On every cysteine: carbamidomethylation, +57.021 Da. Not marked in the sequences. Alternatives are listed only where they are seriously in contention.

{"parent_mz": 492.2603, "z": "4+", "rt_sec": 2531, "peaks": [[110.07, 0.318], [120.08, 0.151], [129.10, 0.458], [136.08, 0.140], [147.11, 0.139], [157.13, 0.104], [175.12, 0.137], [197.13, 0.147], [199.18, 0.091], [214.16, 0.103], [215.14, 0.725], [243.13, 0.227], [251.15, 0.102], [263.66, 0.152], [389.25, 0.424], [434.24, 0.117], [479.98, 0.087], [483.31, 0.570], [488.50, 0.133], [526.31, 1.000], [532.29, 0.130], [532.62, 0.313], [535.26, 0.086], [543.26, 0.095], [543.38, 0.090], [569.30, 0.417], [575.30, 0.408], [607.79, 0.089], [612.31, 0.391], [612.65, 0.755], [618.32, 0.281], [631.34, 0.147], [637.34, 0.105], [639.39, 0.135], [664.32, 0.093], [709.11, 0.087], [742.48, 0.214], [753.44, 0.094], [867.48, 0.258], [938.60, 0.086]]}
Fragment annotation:
175.12  y1 +R
389.25  y3 +LT
526.31  y4 +H
263.66  y4(2+)
639.39  y5 +I
753.44  y6 +N
867.48  y7 +N
434.24  y7(2+)
532.29  y13(3+)
575.30  y14(3+) +E
618.32  y15(3+) +E
243.13  b2 +LE
664.32  b11(2+)
215.14  a2
251.15  internal IH
543.26  internal HEYI
110.07  imm H
136.08  imm Y
Rank 1: LEEKGHEYINNIHLTR
Chance of being right: 0.99
Next best: none found
Modifications: none
Formula: C86H136N26O27
Matched intensity: 50%
Bond coverage: 9 of 15
Protein match: Baculoviral IAP repeat-containing protein 8 (BIRC8, Q96P09)
Position in protein: 70-85
Order not shown by the fragments: K4-I9, L14-T15

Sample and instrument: The sample comes from Homo sapiens. For these spectra the fragmentation method was HCD.